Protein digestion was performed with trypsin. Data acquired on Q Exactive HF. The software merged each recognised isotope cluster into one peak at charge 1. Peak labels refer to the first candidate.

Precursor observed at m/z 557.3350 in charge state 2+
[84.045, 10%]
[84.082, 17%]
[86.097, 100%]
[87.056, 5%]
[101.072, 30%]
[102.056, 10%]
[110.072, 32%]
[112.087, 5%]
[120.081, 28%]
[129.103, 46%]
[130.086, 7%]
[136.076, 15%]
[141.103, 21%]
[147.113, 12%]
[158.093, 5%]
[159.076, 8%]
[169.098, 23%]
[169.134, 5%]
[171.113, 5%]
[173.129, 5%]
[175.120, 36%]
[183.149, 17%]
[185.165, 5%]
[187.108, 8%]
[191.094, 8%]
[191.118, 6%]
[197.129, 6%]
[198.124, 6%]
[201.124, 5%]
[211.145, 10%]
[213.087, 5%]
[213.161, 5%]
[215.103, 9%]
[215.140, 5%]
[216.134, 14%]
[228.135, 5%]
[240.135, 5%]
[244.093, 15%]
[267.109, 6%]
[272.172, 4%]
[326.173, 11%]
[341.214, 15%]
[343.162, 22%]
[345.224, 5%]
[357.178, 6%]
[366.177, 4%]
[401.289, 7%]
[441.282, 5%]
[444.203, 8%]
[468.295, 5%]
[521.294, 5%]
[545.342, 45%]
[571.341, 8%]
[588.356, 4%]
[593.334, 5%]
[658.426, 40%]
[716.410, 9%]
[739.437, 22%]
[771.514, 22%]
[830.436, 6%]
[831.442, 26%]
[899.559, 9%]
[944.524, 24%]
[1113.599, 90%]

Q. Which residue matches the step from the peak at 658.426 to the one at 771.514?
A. A residue mass of 113.084, that of leucine or isoleucine (L/I), matches the observed gap of 113.088.

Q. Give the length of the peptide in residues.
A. Its length is 10 residues.

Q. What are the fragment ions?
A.
- 175.120: y1 +R
- 401.289: y3 +LL
- 545.342: y5 +GS
- 658.426: y6 +L
- 771.514: y7 +L
- 899.559: y8 +Q
- 215.103: b2 +VD
- 343.162: b3 +Q
- 158.093: y1-NH3
- 441.282: y8-H2O^2+
- 187.108: a2
- 357.178: internal DQL
- 84.045: immonium Q-NH3
- 86.097: immonium L/I
- 101.072: immonium Q
- 112.087: immonium R-NH3

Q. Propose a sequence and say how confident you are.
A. VDQLLGSLLR [0.99]

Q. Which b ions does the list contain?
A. b2 and b3.